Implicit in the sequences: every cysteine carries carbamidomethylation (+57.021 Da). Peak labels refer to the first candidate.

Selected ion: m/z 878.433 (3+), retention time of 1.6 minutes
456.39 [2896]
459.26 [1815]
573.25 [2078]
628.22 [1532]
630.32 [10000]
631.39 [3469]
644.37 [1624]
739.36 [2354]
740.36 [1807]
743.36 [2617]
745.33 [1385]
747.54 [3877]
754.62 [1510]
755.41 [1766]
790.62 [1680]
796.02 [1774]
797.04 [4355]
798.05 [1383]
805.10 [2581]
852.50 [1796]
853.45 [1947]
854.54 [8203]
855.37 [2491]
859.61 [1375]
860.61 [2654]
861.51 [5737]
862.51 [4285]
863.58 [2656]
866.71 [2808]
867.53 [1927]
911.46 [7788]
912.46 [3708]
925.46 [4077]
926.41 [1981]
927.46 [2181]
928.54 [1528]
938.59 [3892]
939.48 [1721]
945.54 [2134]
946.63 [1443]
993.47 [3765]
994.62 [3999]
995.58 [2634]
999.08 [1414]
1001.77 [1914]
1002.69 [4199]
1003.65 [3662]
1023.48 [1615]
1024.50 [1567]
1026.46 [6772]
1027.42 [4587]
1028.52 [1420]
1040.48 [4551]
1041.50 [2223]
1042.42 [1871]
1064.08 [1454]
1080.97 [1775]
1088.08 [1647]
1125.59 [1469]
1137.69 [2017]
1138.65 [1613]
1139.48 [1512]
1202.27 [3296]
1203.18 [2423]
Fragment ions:
| m/z | ion |
|---|---|
| 459.26 | y5 |
| 573.25 | y6 +N |
| 630.32 | y7 +G |
| 743.36 | y8 +L |
| 911.46 | y10 +PA |
| 456.39 | y10^2 |
| 1026.46 | y11 +D |
| 1125.59 | y12 +V |
| 1002.69 | b18^2 |
| 1088.08 | b20^2 +GN |
| 631.39 | y7 M+1 |
| 912.46 | y10 M+1 |
| 1027.42 | y11 M+1 |
Top candidate: AH(+15.99)DINLTNLLEEEVDPALGNGGLGR, probability 0.30; something unlisted, probability 0.70
Neutral mass: 2632.277 Da

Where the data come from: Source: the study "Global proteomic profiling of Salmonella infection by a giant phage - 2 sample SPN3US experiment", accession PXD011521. For digestion, trypsin was used. Mass spectrometer: LTQ Orbitrap Velos. The fragment scans are low resolution (about ±0.5 m/z).